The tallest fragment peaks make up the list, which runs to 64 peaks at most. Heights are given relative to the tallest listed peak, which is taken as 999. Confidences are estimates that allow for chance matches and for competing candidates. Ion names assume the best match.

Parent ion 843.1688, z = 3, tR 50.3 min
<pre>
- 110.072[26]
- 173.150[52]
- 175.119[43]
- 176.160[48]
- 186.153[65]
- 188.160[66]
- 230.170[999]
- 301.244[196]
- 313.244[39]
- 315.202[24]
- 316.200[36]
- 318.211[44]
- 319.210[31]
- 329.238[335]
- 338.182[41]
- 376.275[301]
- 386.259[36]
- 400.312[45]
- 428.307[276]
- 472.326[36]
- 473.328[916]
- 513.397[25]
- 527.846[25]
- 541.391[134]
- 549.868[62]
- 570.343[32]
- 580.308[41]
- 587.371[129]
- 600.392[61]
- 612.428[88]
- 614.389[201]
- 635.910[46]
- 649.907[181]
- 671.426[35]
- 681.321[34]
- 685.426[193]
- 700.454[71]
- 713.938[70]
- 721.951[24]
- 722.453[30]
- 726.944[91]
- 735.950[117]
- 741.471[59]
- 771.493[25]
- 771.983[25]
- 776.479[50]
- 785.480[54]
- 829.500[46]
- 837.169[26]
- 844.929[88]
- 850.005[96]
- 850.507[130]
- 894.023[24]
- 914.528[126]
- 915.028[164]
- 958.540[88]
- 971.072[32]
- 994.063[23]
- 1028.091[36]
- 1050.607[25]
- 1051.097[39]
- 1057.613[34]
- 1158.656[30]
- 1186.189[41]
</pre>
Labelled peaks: 376.275 y1+ +K[TMT6plex], 473.328 y2+ +P, 587.371 y3+ +N, 700.454 y4+ +L, 829.500 y5+ +E, 958.540 y6+ +E, 1057.613 y7+ +V, 1158.656 y8+ +T, 894.023 y12++, 994.063 y14++ +AE, 1050.607 y15++ +I, 329.238 b1+ +[TMT6plex]-V, 428.307 b2+ +V, 541.391 b3+ +I, 612.428 b4+ +A, 741.471 b5+ +E, 549.868 b6++ +K[TMT6plex], 614.389 b7++ +E, 649.907 b8++ +A, 685.426 b9++ +A, 735.950 b10++ +T, 785.480 b11++ +V, 850.005 b12++ +E, 914.528 b13++ +E, 971.072 b14++ +L, 1028.091 b15++ +N, 570.343 y3-NH3+, 726.944 b10-H2O++, 776.479 b11-H2O++, 301.244 a1+, 400.312 a2+, 513.397 a3+, 837.169 p-H2O+++, 671.426 IAEK[TMT6plex] internal, 230.170 cleaved tag, 850.507 b12++ iso1, 915.028 b13++ iso1
Candidates, best first:
1) [TMT6plex]-VVIAEK[TMT6plex]EAATVEELNPK[TMT6plex] (confidence 99%)
Formula: C105[13C]12H198N23[15N]3O34 | Calculated monoisotopic mass: 2526.4877 Da | Intensity explained: 83% | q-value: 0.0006 | Order not shown by the fragments: none

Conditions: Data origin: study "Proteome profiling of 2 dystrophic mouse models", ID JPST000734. The biological material was derived from Mus musculus. The sample: strain: C57BL/6 background; material: tibialis anterior muscle; health: mixed: healthy and Duchenne muscular dystrophy models; multiplexed genotypes: wild type, mdx, mdx52 (3 mice each); fraction: IEF fraction 53. Protease used: trypsin. Spectra were acquired by HCD fragmentation; the instrument was Q Exactive.